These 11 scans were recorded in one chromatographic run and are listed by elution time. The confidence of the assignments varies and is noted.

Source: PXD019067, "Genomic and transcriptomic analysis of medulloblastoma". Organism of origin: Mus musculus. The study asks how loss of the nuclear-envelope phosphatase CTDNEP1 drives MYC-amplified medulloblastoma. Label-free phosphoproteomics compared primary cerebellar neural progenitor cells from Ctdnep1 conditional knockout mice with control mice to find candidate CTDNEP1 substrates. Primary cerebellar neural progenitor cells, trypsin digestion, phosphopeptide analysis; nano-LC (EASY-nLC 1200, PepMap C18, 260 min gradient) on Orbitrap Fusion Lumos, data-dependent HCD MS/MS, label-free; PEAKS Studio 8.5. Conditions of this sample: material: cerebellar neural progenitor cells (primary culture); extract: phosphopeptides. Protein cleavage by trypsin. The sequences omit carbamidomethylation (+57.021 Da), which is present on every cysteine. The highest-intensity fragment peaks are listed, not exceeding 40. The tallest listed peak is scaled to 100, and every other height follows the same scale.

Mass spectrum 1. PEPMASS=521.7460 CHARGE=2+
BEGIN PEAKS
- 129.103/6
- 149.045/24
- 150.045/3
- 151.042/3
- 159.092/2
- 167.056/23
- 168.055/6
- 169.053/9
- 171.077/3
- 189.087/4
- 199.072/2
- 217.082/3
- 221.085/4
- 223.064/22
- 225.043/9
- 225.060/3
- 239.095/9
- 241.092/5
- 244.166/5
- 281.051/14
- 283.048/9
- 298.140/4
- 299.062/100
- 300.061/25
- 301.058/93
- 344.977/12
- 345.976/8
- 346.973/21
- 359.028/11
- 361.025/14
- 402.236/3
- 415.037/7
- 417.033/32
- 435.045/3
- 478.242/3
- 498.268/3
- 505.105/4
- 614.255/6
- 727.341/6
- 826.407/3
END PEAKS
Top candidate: ESVLNSS[+79.9663]VK
Certainty: possible, 50%
Alternatives: ESVLNS[+79.9663]SVK (possible, 40%)
The doubt is over which residue is modified.
Explained peaks (top candidate):
y5 614.255
y6 727.341
y7 826.407
b2 217.082
y1-H2O 129.103
y4-H3PO4 402.236
b2-H2O 199.072
b3-H2O 298.140
a2 189.087

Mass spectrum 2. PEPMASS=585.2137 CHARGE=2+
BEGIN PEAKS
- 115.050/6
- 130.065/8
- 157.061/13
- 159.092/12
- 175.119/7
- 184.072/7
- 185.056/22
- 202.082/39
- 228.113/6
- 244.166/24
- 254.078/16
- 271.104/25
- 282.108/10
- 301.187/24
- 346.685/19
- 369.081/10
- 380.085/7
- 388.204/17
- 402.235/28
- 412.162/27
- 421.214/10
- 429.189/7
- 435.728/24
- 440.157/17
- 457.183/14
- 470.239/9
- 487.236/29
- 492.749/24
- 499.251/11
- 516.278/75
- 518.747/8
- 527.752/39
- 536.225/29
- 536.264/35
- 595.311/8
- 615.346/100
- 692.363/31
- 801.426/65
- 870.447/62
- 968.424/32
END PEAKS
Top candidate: S[+79.9663]ET[+79.9663]PPHWR
Certainty: probable, 90%
Alternatives: -
Explained peaks:
y1 175.119
y4 595.311
y5 692.363
y5^2+ 346.685
y6-H3PO4^2+ 388.204
b3-H3PO4 380.085
parent-H3PO4^2+ 536.225
imm. W 159.092

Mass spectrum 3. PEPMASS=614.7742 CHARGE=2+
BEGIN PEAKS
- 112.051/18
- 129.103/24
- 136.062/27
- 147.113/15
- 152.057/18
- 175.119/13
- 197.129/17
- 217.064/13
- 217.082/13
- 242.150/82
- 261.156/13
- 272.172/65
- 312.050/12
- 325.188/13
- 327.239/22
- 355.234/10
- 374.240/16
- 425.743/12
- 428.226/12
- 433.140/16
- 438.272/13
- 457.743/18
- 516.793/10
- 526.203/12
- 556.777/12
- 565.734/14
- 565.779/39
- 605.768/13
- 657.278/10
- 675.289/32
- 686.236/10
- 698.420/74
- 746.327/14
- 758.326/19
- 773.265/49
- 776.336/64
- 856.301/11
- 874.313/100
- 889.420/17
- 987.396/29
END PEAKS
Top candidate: AGLLTSCSS[+79.9663]PR
Certainty: probable, 90%
Alternatives: AGLLTSCS[+79.9663]SPR (unlikely, 10%)
The doubt is over which residue is modified.
Explained peaks (top candidate):
y1 175.119
y2 272.172
y4 526.203
y5 686.236
y6 773.265
y7 874.313
y8 987.396
b3 242.150
b4 355.234
y4-H3PO4 428.226
y6-H3PO4 675.289
y7-H3PO4 776.336
y7-H2O 856.301
y8-H3PO4 889.420
b5-H2O 438.272
a4 327.239
parent-H2O^2+ 605.768

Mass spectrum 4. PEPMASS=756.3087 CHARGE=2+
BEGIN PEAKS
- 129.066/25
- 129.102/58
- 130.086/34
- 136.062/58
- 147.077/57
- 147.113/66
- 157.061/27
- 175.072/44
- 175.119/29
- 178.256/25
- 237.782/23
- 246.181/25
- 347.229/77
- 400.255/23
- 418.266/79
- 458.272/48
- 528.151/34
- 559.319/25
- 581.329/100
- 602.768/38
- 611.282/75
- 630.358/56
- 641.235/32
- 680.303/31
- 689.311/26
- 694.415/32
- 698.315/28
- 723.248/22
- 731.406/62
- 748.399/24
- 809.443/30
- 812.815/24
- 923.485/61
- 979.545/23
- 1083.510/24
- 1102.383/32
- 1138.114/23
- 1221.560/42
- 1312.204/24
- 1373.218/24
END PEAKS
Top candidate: SSS[+79.9663]SCNDLYATVK
Certainty: possible, 50%
Alternatives: SSSS[+79.9663]CNDLYATVK (unlikely, 30%); SS[+79.9663]SSCNDLYATVK (unlikely, 10%)
The doubt is over which residue is modified.
Explained peaks (top candidate):
y1 147.113
y2 246.181
y3 347.229
y4 418.266
y5 581.329
y6 694.415
y7 809.443
y8 923.485
y9 1083.510
b2 175.072
y1-H2O 129.102
y1-NH3 130.086
y4-H2O 400.255
b2-H2O 157.061
a2 147.077

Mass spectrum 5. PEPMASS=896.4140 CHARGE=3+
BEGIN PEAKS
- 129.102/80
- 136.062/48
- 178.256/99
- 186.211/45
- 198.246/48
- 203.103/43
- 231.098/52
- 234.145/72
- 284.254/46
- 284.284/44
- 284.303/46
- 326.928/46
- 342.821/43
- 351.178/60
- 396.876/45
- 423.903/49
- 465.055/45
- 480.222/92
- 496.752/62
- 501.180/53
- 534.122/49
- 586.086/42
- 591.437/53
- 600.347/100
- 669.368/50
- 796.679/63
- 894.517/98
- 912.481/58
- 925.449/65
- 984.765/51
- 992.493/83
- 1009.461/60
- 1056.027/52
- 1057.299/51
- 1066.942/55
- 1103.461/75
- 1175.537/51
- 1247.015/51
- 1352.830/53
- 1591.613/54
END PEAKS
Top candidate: VNHEPEPASGAS[+79.9663]PGATIPKS[+79.9663]PSQLR
Certainty: possible, 40%
Alternatives: VNHEPEPAS[+79.9663]GASPGATIPKS[+79.9663]PSQLR (unlikely, 10%); VNHEPEPASGASPGAT[+79.9663]IPKS[+79.9663]PSQLR (unlikely, 10%); another sequence or form (possible, 40%)
The doubt is over which residue is modified.
Explained peaks (top candidate):
y5 600.347
y8 992.493
y8^2+ 496.752
b3 351.178
b4 480.222
y6-H3PO4 669.368
y8-H3PO4 894.517

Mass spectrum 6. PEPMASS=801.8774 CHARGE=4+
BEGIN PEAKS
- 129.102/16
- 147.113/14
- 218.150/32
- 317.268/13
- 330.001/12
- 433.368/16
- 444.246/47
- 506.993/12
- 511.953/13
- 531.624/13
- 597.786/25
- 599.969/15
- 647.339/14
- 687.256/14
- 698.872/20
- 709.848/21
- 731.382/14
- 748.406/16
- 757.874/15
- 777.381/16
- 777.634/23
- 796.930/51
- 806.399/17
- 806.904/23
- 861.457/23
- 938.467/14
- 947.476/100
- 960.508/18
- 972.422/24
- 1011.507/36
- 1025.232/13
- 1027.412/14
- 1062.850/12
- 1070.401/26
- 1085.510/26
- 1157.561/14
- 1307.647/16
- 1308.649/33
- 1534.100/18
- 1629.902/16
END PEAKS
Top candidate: S[+79.9663]FSMHDLTAIQGDEPVGHRPYQTLPEAK
Certainty: likely, 65%
Alternatives: SFS[+79.9663]MHDLTAIQGDEPVGHRPYQTLPEAK (unlikely, 20%)
The doubt is over which residue is modified.
Explained peaks (top candidate):
y1 147.113
y2 218.150
y4 444.246
y12^2+ 698.872
y13^2+ 748.406
y14^2+ 796.930
y14^3+ 531.624
y15^2+ 861.457
y17^2+ 947.476
y18^2+ 1011.507
b9 1070.401
y1-H2O 129.102
y17-H2O^2+ 938.467
b6-H3PO4 687.256
b9-H3PO4 972.422
b10-H3PO4 1085.510
parent-H3PO4^4+ 777.381
parent-H3PO4^4+ iso1 777.634

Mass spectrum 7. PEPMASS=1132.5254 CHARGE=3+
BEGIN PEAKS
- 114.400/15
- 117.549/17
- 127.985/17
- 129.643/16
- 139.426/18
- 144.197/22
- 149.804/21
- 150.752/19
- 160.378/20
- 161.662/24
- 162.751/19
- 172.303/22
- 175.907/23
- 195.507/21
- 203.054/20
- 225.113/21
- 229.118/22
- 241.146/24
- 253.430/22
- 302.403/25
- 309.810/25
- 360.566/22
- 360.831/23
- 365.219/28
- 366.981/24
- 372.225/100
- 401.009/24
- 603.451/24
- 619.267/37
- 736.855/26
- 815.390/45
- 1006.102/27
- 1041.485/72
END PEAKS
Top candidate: VEEASPPAVQQPTDPASPTVATT[+79.9663]PEPVGGDAGDK
Certainty: unlikely, 15%
Alternatives: VEEASPPAVQQPTDPAS[+79.9663]PTVATTPEPVGGDAGDK (unlikely, 15%); VEEAS[+79.9663]PPAVQQPTDPASPTVATTPEPVGGDAGDK (unlikely, 15%); VEEASPPAVQQPTDPASPTVAT[+79.9663]TPEPVGGDAGDK (unlikely, 5%); another sequence or form (possible, 50%)
The doubt is over which residue is modified.
Explained peaks (top candidate):
y7 619.267
y9 815.390
y11 1041.485
b2 229.118

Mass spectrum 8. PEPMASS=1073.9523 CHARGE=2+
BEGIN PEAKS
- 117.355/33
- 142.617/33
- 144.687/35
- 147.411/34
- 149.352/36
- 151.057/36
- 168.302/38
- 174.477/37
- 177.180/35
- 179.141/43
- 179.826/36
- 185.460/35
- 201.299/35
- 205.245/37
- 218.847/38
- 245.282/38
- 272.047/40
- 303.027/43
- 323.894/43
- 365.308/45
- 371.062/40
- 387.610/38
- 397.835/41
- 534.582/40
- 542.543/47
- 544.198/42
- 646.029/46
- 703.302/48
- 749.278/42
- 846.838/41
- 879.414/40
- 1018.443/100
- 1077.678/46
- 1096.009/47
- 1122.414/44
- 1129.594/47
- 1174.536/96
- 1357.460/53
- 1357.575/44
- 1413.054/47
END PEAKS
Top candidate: TVSQQS[+79.9663]FDGVSLDSGGPDDR
Certainty: unlikely, 35%
Alternatives: T[+79.9663]VSQQSFDGVSLDSGGPDDR (unlikely, 15%); TVS[+79.9663]QQSFDGVSLDSGGPDDR (unlikely, 5%); another sequence or form (possible, 45%)
The doubt is over which residue is modified.
Explained peaks (top candidate):
y7 703.302
y10 1018.443
y12 1174.536

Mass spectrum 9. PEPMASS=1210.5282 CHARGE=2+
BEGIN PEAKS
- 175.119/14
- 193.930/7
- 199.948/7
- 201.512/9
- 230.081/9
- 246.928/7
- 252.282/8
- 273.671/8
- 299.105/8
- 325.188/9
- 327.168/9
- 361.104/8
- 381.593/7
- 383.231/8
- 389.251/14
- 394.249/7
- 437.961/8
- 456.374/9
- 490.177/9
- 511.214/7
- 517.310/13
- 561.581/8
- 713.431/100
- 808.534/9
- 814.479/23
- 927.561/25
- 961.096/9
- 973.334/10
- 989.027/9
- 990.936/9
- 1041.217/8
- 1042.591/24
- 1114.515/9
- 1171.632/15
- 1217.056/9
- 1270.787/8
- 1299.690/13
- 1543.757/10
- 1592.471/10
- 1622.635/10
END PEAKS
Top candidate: SSSLGS[+79.9663]YDDEQEDLTPVQLTR
Certainty: unlikely, 35%
Alternatives: S[+79.9663]SSLGSYDDEQEDLTPVQLTR (unlikely, 20%); SSS[+79.9663]LGSYDDEQEDLTPVQLTR (unlikely, 20%); SS[+79.9663]SLGSYDDEQEDLTPVQLTR (unlikely, 15%)
The doubt is over which residue is modified.
Explained peaks (top candidate):
y1 175.119
y3 389.251
y4 517.310
y6 713.431
y7 814.479
y8 927.561
y9 1042.591
y10 1171.632
y11 1299.690
y13 1543.757
internal PVQ 325.188

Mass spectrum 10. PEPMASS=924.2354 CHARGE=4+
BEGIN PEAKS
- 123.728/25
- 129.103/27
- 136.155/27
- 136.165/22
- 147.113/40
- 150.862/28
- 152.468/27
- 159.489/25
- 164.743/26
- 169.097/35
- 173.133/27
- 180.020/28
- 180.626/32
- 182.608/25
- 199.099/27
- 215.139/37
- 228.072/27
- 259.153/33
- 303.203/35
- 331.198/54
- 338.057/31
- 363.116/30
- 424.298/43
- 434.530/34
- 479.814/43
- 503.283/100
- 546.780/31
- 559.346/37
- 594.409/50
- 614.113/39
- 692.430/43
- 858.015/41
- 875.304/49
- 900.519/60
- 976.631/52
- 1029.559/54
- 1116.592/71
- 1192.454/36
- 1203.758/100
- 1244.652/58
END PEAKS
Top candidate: RKPVLPALTINPTIAEGPS[+79.9663]PTSEGASEANLVDLQK
Certainty: likely, 70%
Alternatives: RKPVLPALTINPT[+79.9663]IAEGPSPTSEGASEANLVDLQK (unlikely, 5%); RKPVLPALTINPTIAEGPSPTS[+79.9663]EGASEANLVDLQK (unlikely, 5%); RKPVLPALTINPTIAEGPSPT[+79.9663]SEGASEANLVDLQK (unlikely, 5%)
The doubt is over which residue is modified.
Explained peaks (top candidate):
y1 147.113
y4 503.283
y8 900.519
y9 1029.559
y10 1116.592
y12 1244.652
b5 594.409
b9 976.631
b11 1203.758
b16^2+ 858.015
y1-H2O 129.103
b9-H2O^2+ 479.814
b13-H2O^2+ 692.430
internal PA 169.097
internal LT 215.139

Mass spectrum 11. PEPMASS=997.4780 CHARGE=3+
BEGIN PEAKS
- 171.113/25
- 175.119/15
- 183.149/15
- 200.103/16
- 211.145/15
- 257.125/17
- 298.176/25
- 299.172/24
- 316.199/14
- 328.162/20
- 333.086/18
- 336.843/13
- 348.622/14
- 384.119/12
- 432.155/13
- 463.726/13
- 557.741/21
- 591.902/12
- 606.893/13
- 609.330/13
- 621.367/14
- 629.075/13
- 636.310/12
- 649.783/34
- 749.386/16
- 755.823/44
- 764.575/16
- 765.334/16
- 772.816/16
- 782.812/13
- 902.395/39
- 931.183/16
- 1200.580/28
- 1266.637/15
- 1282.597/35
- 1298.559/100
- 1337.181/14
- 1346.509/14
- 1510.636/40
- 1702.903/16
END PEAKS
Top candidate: VAQQPLSLVGCDVLPDPSPDHLY[+79.9663]SFR
Certainty: probable, 85%
Alternatives: another sequence or form (unlikely, 15%)
Explained peaks:
y1 175.119
y5 765.334
y6 902.395
y8^2+ 557.741
y10 1298.559
y10^2+ 649.783
y12 1510.636
y12^2+ 755.823
y22^2+ 1282.597
b2 171.113
b3 299.172
internal PL-CO 183.149
internal AQ 200.103
internal PL 211.145
internal QQ 257.125
internal PLS 298.176
internal AQQ 328.162
internal GCD 333.086
internal VGCD 432.155